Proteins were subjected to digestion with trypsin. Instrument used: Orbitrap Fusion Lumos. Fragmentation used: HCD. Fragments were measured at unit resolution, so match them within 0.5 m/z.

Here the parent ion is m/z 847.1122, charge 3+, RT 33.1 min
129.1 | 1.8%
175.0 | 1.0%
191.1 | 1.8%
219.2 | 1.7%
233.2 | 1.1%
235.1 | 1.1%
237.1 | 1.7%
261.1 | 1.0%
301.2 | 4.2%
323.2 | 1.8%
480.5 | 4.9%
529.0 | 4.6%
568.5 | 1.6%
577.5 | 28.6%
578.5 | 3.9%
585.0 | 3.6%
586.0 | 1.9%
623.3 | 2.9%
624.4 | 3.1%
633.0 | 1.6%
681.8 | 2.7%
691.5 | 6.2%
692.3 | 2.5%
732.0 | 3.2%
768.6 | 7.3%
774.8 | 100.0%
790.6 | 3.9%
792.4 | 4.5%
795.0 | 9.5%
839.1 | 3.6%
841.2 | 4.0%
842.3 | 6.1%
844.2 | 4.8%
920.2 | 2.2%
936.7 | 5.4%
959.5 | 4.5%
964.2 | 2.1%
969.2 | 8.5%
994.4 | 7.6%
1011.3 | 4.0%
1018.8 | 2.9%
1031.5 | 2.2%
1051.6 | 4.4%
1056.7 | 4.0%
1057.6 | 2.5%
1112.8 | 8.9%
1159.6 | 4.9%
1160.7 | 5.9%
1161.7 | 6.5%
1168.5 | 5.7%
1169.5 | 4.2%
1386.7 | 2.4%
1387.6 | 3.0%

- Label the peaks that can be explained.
  219.2: b2 | 301.2: y3 | 480.5: y10²⁺ | 529.0: y11²⁺ | 577.5: y12²⁺ | 623.3: y6 | 774.8: y24³⁺ | 841.2: parent-H2O³⁺ | 844.2: b9 | 959.5: y10 | 964.2: y20²⁺ | 1056.7: y11 | 1057.6: y11 13C | 1112.8: y23²⁺ | 1159.6: b24-H2O²⁺ | 1168.5: b24²⁺ | 1386.7: b14

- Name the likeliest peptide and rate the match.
  FAPPAESGSPSKETPPPPAAPPKPGK
Assignment confidence: confident

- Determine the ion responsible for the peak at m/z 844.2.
  m/z 844.2 is due to b9, that is, the first 9 residues (FAPPAESGS), charge 1+.

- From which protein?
  Ras association (RalGDS/AF-6) and pleckstrin homology domains 1 (Raph1, F2Z3U3), residues 1019 to 1044.

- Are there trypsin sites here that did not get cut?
  1, located after K12.